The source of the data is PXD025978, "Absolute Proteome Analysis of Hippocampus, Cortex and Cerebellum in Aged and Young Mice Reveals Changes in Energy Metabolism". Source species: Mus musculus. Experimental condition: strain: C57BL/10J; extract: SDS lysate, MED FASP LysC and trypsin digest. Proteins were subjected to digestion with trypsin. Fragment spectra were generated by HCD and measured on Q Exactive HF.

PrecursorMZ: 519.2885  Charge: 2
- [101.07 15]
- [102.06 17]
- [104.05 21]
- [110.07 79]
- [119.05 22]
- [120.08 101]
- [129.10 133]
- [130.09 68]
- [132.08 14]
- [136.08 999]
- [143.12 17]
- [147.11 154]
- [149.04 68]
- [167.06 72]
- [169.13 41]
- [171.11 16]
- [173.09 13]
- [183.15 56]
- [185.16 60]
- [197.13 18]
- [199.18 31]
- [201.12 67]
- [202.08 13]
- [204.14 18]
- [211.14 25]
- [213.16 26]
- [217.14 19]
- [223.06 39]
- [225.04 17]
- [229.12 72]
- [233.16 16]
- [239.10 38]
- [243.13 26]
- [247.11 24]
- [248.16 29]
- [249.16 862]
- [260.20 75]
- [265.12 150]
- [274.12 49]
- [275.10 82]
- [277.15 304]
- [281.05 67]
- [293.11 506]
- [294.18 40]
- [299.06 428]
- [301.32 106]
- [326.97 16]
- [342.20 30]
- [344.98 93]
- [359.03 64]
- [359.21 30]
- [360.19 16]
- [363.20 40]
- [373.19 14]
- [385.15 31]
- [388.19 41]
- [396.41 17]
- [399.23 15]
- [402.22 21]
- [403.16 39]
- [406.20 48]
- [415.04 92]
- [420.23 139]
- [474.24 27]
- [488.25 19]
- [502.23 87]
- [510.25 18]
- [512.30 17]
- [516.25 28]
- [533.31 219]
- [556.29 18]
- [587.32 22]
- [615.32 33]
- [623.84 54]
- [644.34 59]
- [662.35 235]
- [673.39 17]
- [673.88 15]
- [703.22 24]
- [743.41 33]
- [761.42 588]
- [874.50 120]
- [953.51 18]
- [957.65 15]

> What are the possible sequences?
YLVELGCIK
ID confidence: 0.99

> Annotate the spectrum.
imm. Y 136.08
a2 249.16
y7 761.42
b2 277.15
y6 662.35
y5 533.31
y1 147.11
y4 420.23
y1-H2O 129.10
y8 874.50
y2 260.20
internal VE 229.12
y1-NH3 130.09
internal VE-CO 201.12
internal LV-CO 185.16
y6-H2O 644.34
internal LGC 274.12
y3 363.20
internal ELGC 403.16
y7-H2O 743.41
internal LVE 342.20
internal LV 213.16
internal EL 243.13
y4-H2O 402.22
imm. E 102.06
internal LG-CO 143.12
internal LG 171.11

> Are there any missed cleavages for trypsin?
None were missed.

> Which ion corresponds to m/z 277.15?
It is b2 at m/z 277.15: the first 2 residues (YL), charge 1+.

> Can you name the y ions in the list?
y1, y2, y3, y4, y5, y6, y7 and y8.